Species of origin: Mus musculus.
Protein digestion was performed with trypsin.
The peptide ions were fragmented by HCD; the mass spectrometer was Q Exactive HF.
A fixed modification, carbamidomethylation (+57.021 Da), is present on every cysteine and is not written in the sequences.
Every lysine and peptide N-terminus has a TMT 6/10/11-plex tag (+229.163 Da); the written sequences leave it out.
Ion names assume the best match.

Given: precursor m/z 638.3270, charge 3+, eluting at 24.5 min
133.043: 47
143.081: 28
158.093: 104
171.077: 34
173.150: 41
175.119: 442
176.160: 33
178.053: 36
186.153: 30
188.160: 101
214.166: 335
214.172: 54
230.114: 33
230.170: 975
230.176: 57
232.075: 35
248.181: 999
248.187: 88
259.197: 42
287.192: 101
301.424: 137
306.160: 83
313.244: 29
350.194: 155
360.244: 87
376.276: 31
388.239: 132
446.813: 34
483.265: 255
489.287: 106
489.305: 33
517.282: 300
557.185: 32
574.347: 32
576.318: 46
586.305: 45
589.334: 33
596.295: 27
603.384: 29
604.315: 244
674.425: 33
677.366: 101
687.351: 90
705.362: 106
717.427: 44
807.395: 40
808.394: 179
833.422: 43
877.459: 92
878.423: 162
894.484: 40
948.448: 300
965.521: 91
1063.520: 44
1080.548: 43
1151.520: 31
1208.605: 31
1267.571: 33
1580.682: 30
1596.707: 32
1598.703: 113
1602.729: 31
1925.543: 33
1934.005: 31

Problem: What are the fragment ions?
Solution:
* 175.119 = y(1)
* 306.160 = y(2)
* 894.484 = y(5)
* 965.521 = y(6)
* 483.265 = y(6)^2
* 1080.548 = y(7)
* 1208.605 = y(8)
* 287.192 = b(1)
* 388.239 = b(2)
* 517.282 = b(3)
* 604.315 = b(4)
* 705.362 = b(5)
* 833.422 = b(6)
* 948.448 = b(7)
* 158.093 = y(1)-17
* 717.427 = y(4)-17
* 877.459 = y(5)-17
* 1063.520 = y(7)-17
* 596.295 = y(8)-17^2
* 586.305 = b(4)-18
* 687.351 = b(5)-18
* 259.197 = a(1)
* 360.244 = a(2)
* 489.287 = a(3)
* 576.318 = a(4)
* 677.366 = a(5)
* 589.334 = internal-CAK
* 133.043 = imm. C(cam)
* 230.170 = cleaved tag

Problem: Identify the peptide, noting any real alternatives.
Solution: GTESTQDACAKMR (prob. 99%)

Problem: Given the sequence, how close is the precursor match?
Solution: Calculated m/z: 638.3256; error: +2.3 ppm.

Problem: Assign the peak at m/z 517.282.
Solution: m/z 517.282 = b(3); the first 3 residues (GTE), charge 1+.